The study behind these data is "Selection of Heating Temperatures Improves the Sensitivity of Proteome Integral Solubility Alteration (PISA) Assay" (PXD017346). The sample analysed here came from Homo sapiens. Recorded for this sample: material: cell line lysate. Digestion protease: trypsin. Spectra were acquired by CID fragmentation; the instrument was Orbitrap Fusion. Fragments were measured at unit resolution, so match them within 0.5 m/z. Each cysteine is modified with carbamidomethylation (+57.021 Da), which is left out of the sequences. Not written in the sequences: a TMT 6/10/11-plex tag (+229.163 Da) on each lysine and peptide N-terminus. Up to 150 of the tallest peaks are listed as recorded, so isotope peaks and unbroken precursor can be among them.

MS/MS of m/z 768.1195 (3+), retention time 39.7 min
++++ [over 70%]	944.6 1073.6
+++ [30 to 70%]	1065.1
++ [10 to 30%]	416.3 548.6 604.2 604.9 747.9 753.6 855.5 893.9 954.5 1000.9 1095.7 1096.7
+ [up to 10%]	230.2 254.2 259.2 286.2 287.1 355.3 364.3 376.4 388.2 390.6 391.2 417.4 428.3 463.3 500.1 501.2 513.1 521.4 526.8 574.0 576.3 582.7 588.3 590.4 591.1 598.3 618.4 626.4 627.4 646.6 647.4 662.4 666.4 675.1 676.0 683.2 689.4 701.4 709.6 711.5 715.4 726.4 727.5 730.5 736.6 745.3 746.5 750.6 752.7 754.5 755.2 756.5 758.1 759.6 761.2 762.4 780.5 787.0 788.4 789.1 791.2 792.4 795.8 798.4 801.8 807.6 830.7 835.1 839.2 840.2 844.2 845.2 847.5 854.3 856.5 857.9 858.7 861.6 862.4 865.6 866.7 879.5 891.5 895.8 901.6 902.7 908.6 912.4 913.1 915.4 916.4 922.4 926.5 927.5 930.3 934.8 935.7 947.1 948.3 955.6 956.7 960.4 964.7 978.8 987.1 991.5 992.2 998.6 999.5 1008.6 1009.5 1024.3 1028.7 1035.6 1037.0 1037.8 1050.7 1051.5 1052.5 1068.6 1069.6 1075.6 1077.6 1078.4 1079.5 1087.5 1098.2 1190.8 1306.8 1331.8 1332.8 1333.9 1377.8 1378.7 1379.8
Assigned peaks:
mz,ion
1065.1,b19(2+)
1095.7,y10
416.3,y3 or b2
954.5,b8
548.6,y10(2+)
855.5,b7
1000.9,b18(2+)
893.9,b16(2+)
604.2,b10(2+)
762.4,precursor-18(3+)
388.2,a2
675.1,y12(2+)
839.2,y16(2+)
856.5,b7 iso1
955.6,b8 iso1
1331.8,y12-17
588.3,y5
788.4,y15(2+)
1008.6,y19(2+)
895.8,y17(2+)
727.5,b5
Leading candidate: GEPLTAGVPRPPSLLATLQR, probability 0.99
PTMs: only the fixed ones | Calculated mass: 2301.3372 Da | Bonds covered: 11 of 19 | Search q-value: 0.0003 | Protein's organism: Homo sapiens | Stretches of unproven order: E2-P3, A6-G7, P9-R10, P11-L15, T17-L18